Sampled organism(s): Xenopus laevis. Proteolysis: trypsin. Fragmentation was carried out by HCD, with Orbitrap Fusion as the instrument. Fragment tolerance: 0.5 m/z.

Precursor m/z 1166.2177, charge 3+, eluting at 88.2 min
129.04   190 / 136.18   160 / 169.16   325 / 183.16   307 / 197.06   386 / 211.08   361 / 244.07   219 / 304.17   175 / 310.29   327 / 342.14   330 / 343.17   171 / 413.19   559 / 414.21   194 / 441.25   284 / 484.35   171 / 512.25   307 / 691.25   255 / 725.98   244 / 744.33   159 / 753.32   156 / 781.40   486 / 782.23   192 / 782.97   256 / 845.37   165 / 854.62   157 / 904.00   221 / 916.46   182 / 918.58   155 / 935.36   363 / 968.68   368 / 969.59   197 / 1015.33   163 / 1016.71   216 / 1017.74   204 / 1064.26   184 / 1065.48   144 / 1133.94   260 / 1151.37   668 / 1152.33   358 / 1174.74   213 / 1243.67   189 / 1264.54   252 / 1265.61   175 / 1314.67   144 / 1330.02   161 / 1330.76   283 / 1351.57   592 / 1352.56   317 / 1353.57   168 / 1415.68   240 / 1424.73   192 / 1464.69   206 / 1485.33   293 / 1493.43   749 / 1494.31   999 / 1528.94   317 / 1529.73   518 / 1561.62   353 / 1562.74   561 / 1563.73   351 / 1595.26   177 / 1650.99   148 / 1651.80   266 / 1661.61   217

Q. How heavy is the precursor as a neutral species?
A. Taking the proton mass 1.00728 off the m/z and then multiplying by 3 gives 3495.631 Da.

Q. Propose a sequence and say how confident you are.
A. VPLMAPNDLRDDLIENEPISLSEEDNSGEER
Est. probability: 99%

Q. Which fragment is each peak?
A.
  1493.43 y26^2
  1151.37 y10
  1351.57 y12
  413.19 a4
  781.40 y14^2
  197.06 b2
  968.68 b17^2
  935.36 y8
  1152.33 y10 M+1
  1561.62 y14
  310.29 b3
  169.16 a2
  1528.94 y27^2
  1352.56 y12 M+1
  512.25 b5
  441.25 b4
  691.25 y6
  1264.54 y11
  725.98 b13^2
  904.00 b16^2
  1661.61 b30^2
  1464.69 y13
  1064.26 y9
  1265.61 y11 M+1
  304.17 y2
  1330.02 y23^2
  1650.99 y29^2